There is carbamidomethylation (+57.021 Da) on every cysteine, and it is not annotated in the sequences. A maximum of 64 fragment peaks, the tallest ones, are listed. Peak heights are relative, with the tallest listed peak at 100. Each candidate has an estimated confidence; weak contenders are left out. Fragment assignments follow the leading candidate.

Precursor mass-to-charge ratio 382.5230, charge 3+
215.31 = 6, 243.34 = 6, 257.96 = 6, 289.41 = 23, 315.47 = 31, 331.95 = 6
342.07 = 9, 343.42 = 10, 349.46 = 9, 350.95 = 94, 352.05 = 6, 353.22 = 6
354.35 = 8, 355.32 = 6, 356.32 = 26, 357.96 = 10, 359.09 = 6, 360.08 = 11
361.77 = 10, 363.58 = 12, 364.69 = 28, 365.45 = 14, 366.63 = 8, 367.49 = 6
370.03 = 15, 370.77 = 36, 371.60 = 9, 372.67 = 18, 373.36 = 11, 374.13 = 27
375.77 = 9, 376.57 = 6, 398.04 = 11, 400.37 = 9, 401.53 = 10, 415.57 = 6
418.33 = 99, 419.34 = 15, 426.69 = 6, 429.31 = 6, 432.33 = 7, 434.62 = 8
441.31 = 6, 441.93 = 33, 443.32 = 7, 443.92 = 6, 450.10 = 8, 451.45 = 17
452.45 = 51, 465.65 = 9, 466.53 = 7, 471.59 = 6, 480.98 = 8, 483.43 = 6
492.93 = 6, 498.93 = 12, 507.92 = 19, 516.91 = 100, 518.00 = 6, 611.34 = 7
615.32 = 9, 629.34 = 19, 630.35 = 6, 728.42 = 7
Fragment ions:
516.91,y8 2+
418.33,y3
452.45,y7 2+
315.47,b5 2+
364.69,b6 2+
374.13,y6 2+
289.41,y2
629.34,b5
419.34,y3 isotope
728.42,b6
215.31,a2
429.31,b7 2+
243.34,b2
630.35,b5 isotope
Rank 1: LERDDVENR
Est. probability: 0.99
Modified residues: none
Molecular formula: C45H76N16O19
Calculated monoisotopic mass: 1144.5473 Da
Explained intensity: 41%
Measured neutral mass: 1144.547 Da

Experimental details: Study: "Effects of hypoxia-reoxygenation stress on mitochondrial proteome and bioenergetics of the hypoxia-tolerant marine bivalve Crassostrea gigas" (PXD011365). Organism: Magallana gigas. Conditions of this sample: material: gill mitochondria; extract: phosphoprotein-enriched mitochondrial proteins. Protease for the digest: trypsin. Expect fragment mass errors of up to 0.5 m/z.